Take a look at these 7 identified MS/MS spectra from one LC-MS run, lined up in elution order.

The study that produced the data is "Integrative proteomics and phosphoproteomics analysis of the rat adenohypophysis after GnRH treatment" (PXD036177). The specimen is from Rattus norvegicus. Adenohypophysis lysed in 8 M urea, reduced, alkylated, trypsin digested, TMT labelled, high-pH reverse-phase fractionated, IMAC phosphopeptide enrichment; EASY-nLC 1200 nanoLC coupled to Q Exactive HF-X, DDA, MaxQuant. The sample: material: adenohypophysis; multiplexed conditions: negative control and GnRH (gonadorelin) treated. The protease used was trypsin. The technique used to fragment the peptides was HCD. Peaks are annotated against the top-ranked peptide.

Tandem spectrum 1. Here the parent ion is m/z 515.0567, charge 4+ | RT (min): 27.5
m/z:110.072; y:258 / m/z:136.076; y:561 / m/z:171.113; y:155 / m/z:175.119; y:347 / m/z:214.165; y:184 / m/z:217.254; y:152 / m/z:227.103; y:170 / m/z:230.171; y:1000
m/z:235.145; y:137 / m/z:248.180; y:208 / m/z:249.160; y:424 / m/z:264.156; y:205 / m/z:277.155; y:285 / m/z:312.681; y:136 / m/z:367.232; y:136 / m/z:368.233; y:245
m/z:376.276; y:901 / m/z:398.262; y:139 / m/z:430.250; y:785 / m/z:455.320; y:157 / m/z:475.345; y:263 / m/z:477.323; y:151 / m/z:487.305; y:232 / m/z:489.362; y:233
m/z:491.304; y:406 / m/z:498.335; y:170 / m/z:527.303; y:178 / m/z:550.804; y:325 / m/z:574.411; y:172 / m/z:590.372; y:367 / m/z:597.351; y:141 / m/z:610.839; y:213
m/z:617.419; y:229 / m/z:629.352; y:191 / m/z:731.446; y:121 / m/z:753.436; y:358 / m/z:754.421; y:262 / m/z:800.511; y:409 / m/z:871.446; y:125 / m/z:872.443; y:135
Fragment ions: 230.17 tag ion, 376.28 y1, 430.25 b2, 475.35 y2, 527.30 b3, 574.41 y3, 629.35 b7++, 800.51 y5
Matches:
1) (+229.16)-EAPPM(+15.99)EK(+229.16)PEVVK(+229.16) (very high)
Share of listed intensity explained: 35%

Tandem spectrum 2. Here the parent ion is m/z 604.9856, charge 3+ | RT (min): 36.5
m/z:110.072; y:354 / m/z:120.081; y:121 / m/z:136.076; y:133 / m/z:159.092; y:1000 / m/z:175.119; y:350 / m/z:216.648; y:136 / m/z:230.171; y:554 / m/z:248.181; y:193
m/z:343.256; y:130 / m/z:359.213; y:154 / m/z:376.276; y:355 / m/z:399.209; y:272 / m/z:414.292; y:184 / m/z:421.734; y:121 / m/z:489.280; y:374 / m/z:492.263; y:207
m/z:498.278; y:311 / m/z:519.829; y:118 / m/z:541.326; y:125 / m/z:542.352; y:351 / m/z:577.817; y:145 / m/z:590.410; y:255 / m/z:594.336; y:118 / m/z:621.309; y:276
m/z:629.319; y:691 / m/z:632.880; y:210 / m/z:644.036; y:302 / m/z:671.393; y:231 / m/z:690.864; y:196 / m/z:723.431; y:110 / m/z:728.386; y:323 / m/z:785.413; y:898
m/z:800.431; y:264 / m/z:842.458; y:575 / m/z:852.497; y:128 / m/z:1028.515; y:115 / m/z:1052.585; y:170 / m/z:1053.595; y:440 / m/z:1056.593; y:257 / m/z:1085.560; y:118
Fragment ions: 110.07 imm(H), 159.09 imm(W), 175.12 y1, 230.17 tag ion, 343.26 b1, 399.21 y3, 414.29 b2, 498.28 y4, 542.35 b3, 629.32 y5, 671.39 b4, 728.39 y6, 785.41 y7, 842.46 b6, 1028.52 y9, 1085.56 b8
Matches:
1) (+229.16)-LAQENGWGVMVSHR (very high)
Share of listed intensity explained: 57%; Protein match: Gamma-enolase (Eno2, P07323); Species: Rattus norvegicus

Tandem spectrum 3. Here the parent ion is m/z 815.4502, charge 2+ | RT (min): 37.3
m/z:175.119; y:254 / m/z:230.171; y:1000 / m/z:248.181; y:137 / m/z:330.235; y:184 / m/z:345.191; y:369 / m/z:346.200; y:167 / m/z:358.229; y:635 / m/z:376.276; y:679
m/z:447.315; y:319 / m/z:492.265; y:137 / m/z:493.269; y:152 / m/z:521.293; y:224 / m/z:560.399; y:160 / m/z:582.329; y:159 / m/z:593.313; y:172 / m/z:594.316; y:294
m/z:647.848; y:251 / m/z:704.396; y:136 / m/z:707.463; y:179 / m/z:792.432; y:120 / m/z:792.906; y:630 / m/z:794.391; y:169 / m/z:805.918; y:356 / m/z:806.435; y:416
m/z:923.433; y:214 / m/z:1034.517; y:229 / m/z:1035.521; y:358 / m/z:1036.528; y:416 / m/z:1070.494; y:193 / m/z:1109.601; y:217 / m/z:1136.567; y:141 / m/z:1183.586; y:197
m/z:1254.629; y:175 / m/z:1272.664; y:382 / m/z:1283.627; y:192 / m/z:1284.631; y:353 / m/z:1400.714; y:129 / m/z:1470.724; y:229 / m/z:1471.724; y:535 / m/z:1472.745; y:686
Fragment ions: 230.17 tag ion, 330.24 a1, 358.23 b1, 376.28 y1, 447.32 y2, 521.29 b2, 560.40 y3, 707.46 y4, 794.39 b5, 806.44 precursor-H2O++, 923.43 b6, 1070.49 b7, 1109.60 y8, 1183.59 b8, 1254.63 b9, 1272.66 y9
Matches:
1) (+229.16)-QYGSEEFLAK(+229.16) (very high)
Share of listed intensity explained: 45%; Protein match: T-complex protein 1 subunit theta (Cct8, D4ACB8); Species: Rattus norvegicus

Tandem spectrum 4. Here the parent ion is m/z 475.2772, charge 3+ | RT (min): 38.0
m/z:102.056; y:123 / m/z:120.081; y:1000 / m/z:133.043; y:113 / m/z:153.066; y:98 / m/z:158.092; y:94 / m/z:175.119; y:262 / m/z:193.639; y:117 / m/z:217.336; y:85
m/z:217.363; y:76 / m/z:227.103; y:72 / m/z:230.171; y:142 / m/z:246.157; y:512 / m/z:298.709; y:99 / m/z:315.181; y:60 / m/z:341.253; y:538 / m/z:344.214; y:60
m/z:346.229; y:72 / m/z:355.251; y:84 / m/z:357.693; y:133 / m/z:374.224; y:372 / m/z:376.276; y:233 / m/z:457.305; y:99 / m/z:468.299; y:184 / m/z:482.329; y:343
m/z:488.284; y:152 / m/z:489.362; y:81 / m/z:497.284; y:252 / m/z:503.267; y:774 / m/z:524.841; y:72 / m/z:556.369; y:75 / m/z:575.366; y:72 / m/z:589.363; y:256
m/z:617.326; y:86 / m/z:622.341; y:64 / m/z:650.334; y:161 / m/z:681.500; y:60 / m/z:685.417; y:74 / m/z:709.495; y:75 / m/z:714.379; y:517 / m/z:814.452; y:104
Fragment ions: 102.06 imm(E), 158.09 y1-NH3, 175.12 y1, 230.17 tag ion, 344.21 b1, 497.28 y4, 556.37 b3, 814.45 b5
Matches:
1) (+229.16)-NLVEELPQPR (high)
Share of listed intensity explained: 14%; Protein match: Large ribosomal subunit protein uL13m (Mrpl13, F7FDQ1); Species: Rattus norvegicus
Probably mixed in: (+229.16)-RIPIPELEAR (3+, m/z 474.96): 246.16 y2, 488.28 y4, 617.33 y5, 709.50 b4, 714.38 y6

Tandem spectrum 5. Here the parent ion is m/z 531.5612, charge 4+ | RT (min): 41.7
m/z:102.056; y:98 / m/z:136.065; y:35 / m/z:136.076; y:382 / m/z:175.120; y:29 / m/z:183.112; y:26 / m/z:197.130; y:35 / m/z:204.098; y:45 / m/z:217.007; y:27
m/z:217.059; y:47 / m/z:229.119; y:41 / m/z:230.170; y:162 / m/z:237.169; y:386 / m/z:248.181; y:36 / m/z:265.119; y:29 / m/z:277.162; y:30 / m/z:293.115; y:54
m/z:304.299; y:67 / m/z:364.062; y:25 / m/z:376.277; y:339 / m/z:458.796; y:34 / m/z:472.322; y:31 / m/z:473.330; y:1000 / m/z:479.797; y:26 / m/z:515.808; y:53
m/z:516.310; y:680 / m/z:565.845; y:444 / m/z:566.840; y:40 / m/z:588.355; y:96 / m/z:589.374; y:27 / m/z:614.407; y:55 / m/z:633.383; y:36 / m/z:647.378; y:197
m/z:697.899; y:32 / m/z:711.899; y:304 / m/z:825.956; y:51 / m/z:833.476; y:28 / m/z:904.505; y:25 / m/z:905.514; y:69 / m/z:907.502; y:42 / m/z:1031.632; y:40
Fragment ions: 102.06 imm(E), 136.08 imm(Y), 229.12 int(LD), 230.17 tag ion, 237.17 y2++, 265.12 int(YE-CO), 293.12 int(YE), 376.28 y1, 458.80 b4++, 473.33 y2, 516.31 b5++, 565.85 b6++, 588.36 y3, 647.38 b7++, 711.90 b8++, 825.96 b10++
Matches:
1) (+229.16)-K(+229.16)ESLDVYELDPK(+229.16) (very high)
Share of listed intensity explained: 83%; Protein match: Acid ceramidase (Asah1, Q6P7S1); Species: Rattus norvegicus

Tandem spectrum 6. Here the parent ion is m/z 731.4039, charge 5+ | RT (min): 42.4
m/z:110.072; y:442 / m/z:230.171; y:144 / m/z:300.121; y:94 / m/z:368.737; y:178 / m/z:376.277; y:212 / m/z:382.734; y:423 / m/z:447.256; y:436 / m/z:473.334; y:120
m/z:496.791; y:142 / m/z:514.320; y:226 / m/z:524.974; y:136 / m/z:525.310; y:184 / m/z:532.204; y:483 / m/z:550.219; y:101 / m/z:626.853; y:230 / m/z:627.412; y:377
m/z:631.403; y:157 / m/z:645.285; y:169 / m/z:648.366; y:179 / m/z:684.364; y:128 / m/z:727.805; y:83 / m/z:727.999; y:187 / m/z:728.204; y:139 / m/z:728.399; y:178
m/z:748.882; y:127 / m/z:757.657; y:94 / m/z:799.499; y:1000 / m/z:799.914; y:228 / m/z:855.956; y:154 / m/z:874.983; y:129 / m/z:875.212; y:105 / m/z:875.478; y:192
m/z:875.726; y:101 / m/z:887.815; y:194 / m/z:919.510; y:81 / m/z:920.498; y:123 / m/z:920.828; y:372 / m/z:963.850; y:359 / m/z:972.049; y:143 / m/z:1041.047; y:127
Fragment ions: 110.07 imm(H), 230.17 tag ion, 376.28 y1, 382.73 b5++, 447.26 b6++, 496.79 b7++, 514.32 b3, 524.97 b12+++, 525.31 b12+++ isotope, 626.85 y6++, 648.37 b15+++, 684.36 y7++, 727.81 precursor-H2O^5, 728.00 precursor-NH3^5, 728.20 precursor-NH3^5 isotope, 728.40 precursor-NH3^5 2nd isotope, 748.88 y8++, 855.96 y10++, 887.82 y18+++, 920.83 y19+++, 963.85 y20+++, 972.05 b15++, 1041.05 y13++
Matches:
1) (+229.16)-VGQLHEVLVRPDQLELTEDC(+57.02)K(+229.16)EETK(+229.16) (high)
Share of listed intensity explained: 57%; Protein match: Epithelial splicing regulatory protein 1 (Esrp1, B2RYD2); Species: Rattus norvegicus

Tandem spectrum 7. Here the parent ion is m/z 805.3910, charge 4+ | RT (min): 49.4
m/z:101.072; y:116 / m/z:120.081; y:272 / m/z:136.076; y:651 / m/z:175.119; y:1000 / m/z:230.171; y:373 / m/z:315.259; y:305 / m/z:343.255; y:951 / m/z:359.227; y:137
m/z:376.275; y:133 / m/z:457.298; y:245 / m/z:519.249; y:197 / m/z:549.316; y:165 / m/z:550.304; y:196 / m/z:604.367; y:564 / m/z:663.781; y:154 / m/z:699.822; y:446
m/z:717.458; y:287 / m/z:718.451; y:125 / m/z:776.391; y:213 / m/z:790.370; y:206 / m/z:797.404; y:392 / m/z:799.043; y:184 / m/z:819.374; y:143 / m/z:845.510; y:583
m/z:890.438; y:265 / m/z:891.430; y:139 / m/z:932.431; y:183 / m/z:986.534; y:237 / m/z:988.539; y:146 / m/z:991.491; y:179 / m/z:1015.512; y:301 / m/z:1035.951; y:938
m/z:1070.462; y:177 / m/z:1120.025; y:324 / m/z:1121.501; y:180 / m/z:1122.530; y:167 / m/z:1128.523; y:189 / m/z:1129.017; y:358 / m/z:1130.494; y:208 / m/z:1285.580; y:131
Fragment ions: 101.07 imm(Q), 120.08 imm(F), 136.08 imm(Y), 175.12 y1, 230.17 tag ion, 457.30 b2, 549.32 y4, 604.37 b3, 717.46 b4, 845.51 b5, 890.44 y7, 991.49 y8, 1070.46 y18++, 1122.53 y9, 1285.58 y10
Matches:
1) (+229.16)-NIFLQYASTEVDGEHYMTPEDFVQR (high)
Share of listed intensity explained: 43%